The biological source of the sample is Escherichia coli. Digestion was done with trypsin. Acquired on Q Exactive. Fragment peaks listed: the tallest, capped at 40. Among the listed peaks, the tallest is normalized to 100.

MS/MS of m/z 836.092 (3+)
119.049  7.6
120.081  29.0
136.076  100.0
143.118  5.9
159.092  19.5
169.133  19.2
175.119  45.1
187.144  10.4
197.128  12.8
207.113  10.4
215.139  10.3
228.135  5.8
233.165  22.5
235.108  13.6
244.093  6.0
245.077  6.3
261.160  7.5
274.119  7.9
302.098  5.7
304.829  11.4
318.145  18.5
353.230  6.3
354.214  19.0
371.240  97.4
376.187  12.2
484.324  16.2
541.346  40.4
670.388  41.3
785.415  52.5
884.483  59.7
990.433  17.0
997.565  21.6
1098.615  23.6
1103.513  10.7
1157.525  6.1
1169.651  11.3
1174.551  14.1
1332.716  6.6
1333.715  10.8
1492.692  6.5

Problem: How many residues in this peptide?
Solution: Number of residues: 23.

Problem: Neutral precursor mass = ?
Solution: 2505.254 Da, found by subtracting 1.00728 from the m/z and multiplying the difference by 3.

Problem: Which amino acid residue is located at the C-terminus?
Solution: Arginine (R)

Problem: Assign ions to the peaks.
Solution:
175.119 → y1
371.240 → y3
484.324 → y4
541.346 → y5
670.388 → y6
785.415 → y7
884.483 → y8
997.565 → y9
1098.615 → y10
1169.651 → y11
1332.716 → y12
261.160 → b2
376.187 → b3
990.433 → b9
1103.513 → b10
1174.551 → b11
353.230 → y3-H2O
354.214 → y3-NH3
1157.525 → b11-NH3
233.165 → a2
169.133 → int PV-CO
187.144 → int TL-CO
197.128 → int PV
207.113 → int AY-CO
215.139 → int TL
228.135 → int NL
235.108 → int AY
244.093 → int EN
245.077 → int DE
302.098 → int DEG
120.081 → imm F
136.076 → imm Y
159.092 → imm W

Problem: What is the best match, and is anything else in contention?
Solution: LFDWGGAENLAYATLVDEGIPVR
Confidence: 99%

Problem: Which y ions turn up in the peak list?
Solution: y1, y3, y4, y5, y6, y7, y8, y9, y10, y11 and y12.

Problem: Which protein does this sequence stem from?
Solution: 2-oxoglutarate dehydrogenase E1 component (sucA, P0AFG5), residues 590 to 612.

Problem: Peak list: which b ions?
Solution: b2, b3, b9, b10 and b11.